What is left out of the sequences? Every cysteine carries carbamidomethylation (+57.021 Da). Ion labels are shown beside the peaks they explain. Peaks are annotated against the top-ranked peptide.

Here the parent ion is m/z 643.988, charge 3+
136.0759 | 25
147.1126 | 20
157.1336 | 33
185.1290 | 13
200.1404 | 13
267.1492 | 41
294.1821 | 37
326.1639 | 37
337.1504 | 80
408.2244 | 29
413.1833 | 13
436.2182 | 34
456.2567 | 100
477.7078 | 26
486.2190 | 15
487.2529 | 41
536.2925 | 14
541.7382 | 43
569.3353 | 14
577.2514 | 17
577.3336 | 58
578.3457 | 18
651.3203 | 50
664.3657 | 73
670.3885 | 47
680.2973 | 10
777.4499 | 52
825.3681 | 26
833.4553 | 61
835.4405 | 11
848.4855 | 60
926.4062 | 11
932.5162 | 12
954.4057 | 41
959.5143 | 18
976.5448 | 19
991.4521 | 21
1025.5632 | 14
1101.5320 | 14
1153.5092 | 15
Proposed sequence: unknown

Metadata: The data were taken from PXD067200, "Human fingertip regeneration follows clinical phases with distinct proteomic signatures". The sample comes from Homo sapiens. Enzyme used for proteolysis: trypsin. Instrument of acquisition: Q Exactive HF.